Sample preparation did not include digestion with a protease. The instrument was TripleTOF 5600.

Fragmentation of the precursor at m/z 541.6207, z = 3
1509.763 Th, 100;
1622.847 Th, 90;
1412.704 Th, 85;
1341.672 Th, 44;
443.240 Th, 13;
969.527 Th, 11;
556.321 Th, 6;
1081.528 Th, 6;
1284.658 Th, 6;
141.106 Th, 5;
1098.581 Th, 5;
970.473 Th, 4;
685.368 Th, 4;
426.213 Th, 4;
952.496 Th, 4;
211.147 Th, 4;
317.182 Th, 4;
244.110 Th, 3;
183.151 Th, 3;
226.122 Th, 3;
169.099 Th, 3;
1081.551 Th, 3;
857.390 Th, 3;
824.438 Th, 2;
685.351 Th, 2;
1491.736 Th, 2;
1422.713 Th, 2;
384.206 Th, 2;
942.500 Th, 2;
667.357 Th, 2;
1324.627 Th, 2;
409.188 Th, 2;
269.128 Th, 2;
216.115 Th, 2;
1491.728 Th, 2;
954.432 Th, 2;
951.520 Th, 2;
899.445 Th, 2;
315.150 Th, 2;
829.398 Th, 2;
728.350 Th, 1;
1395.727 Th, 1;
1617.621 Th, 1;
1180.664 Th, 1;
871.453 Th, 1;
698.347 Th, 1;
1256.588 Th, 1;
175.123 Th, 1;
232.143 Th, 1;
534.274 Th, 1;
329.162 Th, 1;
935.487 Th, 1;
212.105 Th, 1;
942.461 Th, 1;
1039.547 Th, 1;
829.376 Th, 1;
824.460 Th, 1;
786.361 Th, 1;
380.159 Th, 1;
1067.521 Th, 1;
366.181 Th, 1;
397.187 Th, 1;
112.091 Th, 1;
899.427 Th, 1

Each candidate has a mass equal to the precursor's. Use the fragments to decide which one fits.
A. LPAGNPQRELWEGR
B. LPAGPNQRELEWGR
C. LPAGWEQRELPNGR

Pick C, LPAGWEQRELPNGR. Matched b and y ion counts: 7 for A, 7 for B and 14 for C.

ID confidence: almost certain
Fragment ions: y1 175.123, y2 232.143, y4 443.240, y5 556.321, y6 685.368, y8 969.527, y9 1098.581, y10 1284.658, y11 1341.672, y12 1412.704, y13 1509.763, b2 211.147, b9 1067.521, b9++ 534.274, y3-NH3 329.162, y4-NH3 426.213, y6-H2O 667.357, y7-NH3 824.438, y8-H2O 951.520, y8-NH3 952.496, y9-NH3 1081.528, y11-NH3 1324.627, y12-NH3++ 698.347, y13-H2O 1491.736, a2 183.151, a9 1039.547, prec 1622.847, internal-PA-CO 141.106, internal-PA 169.099, internal-PN 212.105, internal-GW-CO 216.115, internal-PAG 226.122, internal-GW 244.110, internal-PNG 269.128, internal-AGW 315.150, imm R-NH3 112.091